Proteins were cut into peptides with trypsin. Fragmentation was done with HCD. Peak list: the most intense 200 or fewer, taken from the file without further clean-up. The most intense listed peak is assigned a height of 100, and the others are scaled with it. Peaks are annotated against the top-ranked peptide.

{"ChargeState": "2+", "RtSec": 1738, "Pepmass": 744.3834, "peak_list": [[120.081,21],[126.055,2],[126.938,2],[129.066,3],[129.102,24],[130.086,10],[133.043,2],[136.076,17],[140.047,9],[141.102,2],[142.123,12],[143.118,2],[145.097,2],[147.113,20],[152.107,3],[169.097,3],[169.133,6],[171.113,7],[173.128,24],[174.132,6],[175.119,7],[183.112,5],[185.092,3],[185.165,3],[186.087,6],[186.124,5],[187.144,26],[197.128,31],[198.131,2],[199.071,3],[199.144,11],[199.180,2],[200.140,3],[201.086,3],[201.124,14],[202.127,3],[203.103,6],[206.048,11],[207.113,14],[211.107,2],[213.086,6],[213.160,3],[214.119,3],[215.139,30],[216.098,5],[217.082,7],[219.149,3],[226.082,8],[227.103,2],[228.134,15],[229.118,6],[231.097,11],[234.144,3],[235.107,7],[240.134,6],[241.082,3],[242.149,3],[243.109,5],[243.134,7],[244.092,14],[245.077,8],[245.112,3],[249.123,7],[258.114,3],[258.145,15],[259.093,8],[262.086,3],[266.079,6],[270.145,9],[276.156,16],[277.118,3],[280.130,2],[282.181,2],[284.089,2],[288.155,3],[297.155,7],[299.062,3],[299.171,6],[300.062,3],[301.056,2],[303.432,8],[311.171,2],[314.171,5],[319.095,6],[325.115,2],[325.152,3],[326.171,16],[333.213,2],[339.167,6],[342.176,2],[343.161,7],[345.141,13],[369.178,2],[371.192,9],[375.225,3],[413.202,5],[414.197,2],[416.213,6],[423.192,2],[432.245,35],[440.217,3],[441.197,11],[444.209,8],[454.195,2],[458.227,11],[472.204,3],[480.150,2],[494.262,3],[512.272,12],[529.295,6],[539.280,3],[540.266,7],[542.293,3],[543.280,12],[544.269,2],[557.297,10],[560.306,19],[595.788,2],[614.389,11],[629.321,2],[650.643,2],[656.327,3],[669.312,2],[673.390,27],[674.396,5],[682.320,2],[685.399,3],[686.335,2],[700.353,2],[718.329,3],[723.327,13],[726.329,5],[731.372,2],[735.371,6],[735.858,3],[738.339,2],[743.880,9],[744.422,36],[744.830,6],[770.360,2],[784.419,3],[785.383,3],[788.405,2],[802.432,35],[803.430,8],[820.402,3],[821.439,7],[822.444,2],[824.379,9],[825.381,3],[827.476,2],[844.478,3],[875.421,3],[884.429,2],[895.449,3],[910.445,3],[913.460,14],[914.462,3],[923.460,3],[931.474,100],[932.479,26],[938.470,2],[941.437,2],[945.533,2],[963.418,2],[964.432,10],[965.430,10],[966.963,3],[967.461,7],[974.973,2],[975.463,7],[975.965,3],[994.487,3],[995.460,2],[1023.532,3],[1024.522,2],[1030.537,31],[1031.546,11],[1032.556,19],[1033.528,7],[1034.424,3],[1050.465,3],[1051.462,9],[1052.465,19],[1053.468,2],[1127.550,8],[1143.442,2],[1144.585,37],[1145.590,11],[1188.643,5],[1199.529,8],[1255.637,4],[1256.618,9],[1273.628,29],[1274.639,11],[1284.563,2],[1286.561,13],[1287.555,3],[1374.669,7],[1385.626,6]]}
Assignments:
129.10	y1-H2O
130.09	y1-NH3
147.11	y1
186.09	int QG
186.12	int NV-CO
187.14	a2
197.13	b2-H2O
198.13	b2-H2O isotope
201.12	int VE-CO
202.13	int VE-CO isotope
203.10	int TE-CO
211.11	int VE-H2O
213.09	int TE-H2O
214.12	int NV
215.14	b2
216.10	int EN-CO
226.08	int EN-H2O
229.12	int VE
231.10	int TE
241.08	int EE-H2O
242.15	int LQ
243.13	int EL
244.09	int EN
258.15	y2-H2O
259.09	int EE
276.16	y2
299.17	int LQG
325.15	int ENV-H2O
326.17	b3-H2O
343.16	int ENV
345.14	int TEN
371.19	int ELQ
375.23	y3
414.20	int QGVE
432.25	y4
440.22	b4-H2O
441.20	b4-NH3
444.21	int TENV
458.23	b4
472.20	int ENVE
529.30	a5
539.28	b5-H2O
540.27	b5-NH3
542.29	y5-H2O
543.28	y5-NH3
557.30	b5
560.31	y5
669.31	b6-NH3
673.39	y6
674.40	y6 isotope
686.34	b6
735.37	precursor-H2O 2+
784.42	y7-H2O
802.43	y7
803.43	y7 isotope
910.45	b8-H2O
913.46	y8-H2O
914.46	y8-H2O isotope
931.47	y8
932.48	y8 isotope
1030.54	y9
1031.55	y9 isotope
1127.55	y10-NH3
1144.59	y10
1145.59	y10 isotope
1273.63	y11
1274.64	y11 isotope
1374.67	y12
Peptide candidates:
* LTENVEELQGVEK [99%]
PTMs: none
Chemical formula: C63H106N16O25
Theoretical neutral mass: 1486.7515 Da
Bonds covered: 12 of 12
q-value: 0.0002